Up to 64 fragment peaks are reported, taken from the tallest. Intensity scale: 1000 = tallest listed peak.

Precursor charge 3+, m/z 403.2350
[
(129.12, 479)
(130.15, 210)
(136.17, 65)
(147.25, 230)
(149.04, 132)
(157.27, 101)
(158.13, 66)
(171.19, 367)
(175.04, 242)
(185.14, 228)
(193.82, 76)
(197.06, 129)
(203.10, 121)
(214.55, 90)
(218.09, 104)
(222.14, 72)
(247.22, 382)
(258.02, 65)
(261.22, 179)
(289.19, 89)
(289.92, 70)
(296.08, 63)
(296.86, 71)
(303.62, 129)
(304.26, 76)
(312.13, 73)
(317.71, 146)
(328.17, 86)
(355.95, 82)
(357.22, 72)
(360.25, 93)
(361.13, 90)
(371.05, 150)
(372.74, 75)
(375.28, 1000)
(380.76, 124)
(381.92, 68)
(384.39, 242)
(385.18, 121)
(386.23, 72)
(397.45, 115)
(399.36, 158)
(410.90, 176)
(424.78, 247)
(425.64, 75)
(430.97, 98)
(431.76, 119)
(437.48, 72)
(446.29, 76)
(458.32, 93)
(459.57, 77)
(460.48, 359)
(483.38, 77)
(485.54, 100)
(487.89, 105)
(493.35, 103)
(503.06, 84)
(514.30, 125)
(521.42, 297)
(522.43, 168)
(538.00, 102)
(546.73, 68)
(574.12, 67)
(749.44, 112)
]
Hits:
1. GRVAHLDVAAAK - 0.99
PTMs: none
Share of listed intensity explained: 40%
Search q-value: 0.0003
Matched peaks: 129.12: y1-H2O, 147.25: y1, 157.27: b3²⁺, 218.09: y2, 261.22: b5²⁺, 289.19: y3, 317.71: b6²⁺, 360.25: y4, 375.28: b7²⁺, 384.39: b4, 397.45: parent-H2O³⁺, 424.78: b8²⁺, 460.48: b9²⁺, 521.42: b5, 749.44: b7

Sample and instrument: The material is from Methylorubrum extorquens PA1. Recorded for this sample: strain: PA1; material: bacterial cells. The protease used was trypsin. Spectra from Orbitrap Fusion, fragmentation method HCD. Expect fragment mass errors of up to 0.5 m/z.